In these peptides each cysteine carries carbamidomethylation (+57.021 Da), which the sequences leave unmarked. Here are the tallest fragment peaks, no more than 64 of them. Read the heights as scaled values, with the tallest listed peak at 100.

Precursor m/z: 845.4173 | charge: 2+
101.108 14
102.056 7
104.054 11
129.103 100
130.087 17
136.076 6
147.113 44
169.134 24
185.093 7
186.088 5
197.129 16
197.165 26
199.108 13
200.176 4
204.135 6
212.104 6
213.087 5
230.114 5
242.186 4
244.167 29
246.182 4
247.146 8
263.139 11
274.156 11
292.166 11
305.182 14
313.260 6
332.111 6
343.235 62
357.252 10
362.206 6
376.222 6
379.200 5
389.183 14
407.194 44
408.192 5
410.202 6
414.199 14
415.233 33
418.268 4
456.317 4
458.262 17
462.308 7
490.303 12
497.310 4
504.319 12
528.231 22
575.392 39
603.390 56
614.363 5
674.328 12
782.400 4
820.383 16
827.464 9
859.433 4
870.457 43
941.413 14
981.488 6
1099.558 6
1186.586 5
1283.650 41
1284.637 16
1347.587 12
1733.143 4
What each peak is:
y1 +K: 147.113
y2 +V: 246.182
y3 +P: 343.235
y4 +D: 458.262
y6 +TD: 674.328
y8 +PV: 870.457
y10 +TQ: 1099.558
y11 +S: 1186.586
y12 +P: 1283.650
b2 +KY: 292.166
b3 +D: 407.194
b7: 820.383
y1-H2O: 129.103
y1-NH3: 130.087
y9-NH3: 981.488
b2-H2O: 274.156
b3-H2O: 389.183
a1: 101.108
a3: 379.200
internal TDD: 332.111
internal PSTQ: 414.199
internal PVTDD: 528.231
Y immonium: 136.076
Proposed sequence: KYDPSTQPVTDDPVK
Assignment confidence: firm, 99%
Modified residues: none; Elemental formula: C74H116N18O27; Calculated monoisotopic mass: 1688.8257 Da; Precursor mass error: -3.4 ppm; Explained intensity: 52%; Backbone bonds with an ion: 10 of 14; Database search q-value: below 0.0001

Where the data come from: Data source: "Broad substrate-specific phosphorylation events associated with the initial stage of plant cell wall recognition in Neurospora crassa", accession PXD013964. organism=Neurospora crassa. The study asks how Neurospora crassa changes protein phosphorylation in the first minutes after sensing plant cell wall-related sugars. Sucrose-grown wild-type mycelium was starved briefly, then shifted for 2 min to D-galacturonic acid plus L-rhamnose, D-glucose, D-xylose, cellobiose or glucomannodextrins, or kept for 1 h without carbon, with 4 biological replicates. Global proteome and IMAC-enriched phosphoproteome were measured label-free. Sample conditions: strain: FGSC 2489; genotype: wild type; medium: Vogel's salts, pre-grown on 2% sucrose; treatment: cellobiose; dose: 0.5%; time: 2 minute. Digestion of the proteins employed trypsin. The mass spectrometer was Q Exactive.